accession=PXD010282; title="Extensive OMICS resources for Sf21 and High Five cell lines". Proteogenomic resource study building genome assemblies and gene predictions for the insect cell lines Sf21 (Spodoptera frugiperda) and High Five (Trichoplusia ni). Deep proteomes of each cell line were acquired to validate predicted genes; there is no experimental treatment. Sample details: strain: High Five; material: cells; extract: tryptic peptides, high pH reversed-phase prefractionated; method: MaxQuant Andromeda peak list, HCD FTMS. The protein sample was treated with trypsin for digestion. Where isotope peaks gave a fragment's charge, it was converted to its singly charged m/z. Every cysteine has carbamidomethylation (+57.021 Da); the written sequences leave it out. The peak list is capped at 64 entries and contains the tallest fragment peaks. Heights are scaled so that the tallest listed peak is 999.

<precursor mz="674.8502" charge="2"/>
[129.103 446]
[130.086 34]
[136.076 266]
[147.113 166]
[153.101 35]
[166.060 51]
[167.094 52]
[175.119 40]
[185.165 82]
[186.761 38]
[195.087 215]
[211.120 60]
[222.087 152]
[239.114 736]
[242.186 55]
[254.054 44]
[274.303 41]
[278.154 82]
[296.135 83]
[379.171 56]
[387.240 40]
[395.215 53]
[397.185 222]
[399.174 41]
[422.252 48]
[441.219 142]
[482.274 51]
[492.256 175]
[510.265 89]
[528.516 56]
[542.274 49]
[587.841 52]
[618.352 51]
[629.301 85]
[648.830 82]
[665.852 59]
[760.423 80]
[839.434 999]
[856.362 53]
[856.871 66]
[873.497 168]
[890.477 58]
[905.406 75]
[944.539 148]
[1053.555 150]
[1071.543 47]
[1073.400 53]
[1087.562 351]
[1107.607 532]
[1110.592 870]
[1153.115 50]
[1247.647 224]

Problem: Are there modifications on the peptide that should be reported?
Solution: The answer is no.

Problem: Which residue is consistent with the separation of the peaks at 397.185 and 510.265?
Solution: The distance between the peaks is 113.080, which fits the residue mass of leucine or isoleucine (L/I), 113.084.

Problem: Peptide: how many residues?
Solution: 12 amino acid residues.

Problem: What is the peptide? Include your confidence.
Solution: THGTIPLSTYMK (secure)

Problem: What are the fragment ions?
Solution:
m/z 147.113: y1
m/z 278.154: y2
m/z 441.219: y3
m/z 542.274: y4
m/z 629.301: y5
m/z 839.434: y7
m/z 1053.555: y9
m/z 1110.592: y10
m/z 1247.647: y11
m/z 239.114: b2
m/z 296.135: b3
m/z 397.185: b4
m/z 510.265: b5
m/z 1071.543: b10
m/z 129.103: y1-H2O
m/z 130.086: y1-NH3
m/z 379.171: b4-H2O
m/z 492.256: b5-H2O
m/z 395.215: b8-H2O++
m/z 890.477: b9-H2O
m/z 211.120: a2
m/z 482.274: a5
m/z 665.852: precursor-H2O++
m/z 167.094: internal HG-CO
m/z 195.087: internal HG
m/z 136.076: Imm-Y

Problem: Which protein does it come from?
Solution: Large ribosomal subunit protein eL21 (SFRICE_005363, A0A2H1WP35, Spodoptera frugiperda), residues 108 to 119; number of other genes with the same peptide: 2.

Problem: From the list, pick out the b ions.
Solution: b2, b3, b4, b5 and b10.

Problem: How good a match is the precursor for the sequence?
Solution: Error in ppm: +0.1 (calculated m/z 674.8501).

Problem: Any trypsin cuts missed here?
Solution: Zero missed sites.